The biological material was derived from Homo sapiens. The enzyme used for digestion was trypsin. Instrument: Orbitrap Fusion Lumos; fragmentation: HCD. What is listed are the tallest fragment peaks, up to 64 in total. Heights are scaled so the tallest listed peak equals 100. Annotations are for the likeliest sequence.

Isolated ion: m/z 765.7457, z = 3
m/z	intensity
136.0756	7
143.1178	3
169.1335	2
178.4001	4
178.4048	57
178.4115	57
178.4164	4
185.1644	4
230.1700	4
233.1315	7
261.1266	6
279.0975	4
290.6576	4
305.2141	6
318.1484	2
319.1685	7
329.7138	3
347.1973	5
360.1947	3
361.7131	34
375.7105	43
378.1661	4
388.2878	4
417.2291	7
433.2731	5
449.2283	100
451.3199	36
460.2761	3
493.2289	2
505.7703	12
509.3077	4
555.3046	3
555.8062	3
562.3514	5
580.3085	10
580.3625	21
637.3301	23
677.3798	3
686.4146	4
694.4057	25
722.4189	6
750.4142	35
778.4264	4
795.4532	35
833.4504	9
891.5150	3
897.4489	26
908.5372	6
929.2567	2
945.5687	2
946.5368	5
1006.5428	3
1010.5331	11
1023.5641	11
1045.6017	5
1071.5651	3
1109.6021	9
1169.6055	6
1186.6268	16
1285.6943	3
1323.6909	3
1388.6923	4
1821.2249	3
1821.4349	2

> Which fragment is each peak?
[(451.3199, "y1"), (580.3625, "y2"), (694.4057, "y3"), (795.4532, "y4"), (908.5372, "y5"), (1023.5641, "y6"), (1186.6268, "y7"), (1285.6943, "y8"), (433.2731, "b2"), (580.3085, "b3"), (637.3301, "b4"), (750.4142, "b5"), (897.4489, "b6"), (1010.5331, "b7"), (1109.6021, "b8"), (562.3514, "y2-H2O"), (677.3798, "y3-NH3"), (778.4264, "y4-NH3"), (891.5150, "y5-NH3"), (1006.5428, "y6-NH3"), (1169.6055, "y7-NH3"), (686.4146, "b5-CH4SO"), (833.4504, "b6-CH4SO"), (946.5368, "b7-CH4SO"), (1045.6017, "b8-CH4SO"), (1323.6909, "b10-CH4SO"), (722.4189, "a5"), (233.1315, "internal-IM[Oxidation]-CO"), (261.1266, "internal-IM[Oxidation]"), (279.0975, "internal-YD"), (318.1484, "internal-M[Oxidation]GI"), (360.1947, "internal-M[Oxidation]LV"), (378.1661, "internal-VYD"), (493.2289, "internal-YDIT"), (136.0756, "Imm-Y"), (305.2141, "tag ion")]

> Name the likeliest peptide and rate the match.
[TMTpro]-GAM[Oxidation]GIM[Oxidation]LVYDITNEK[TMTpro]
Confidence in the match: 0.99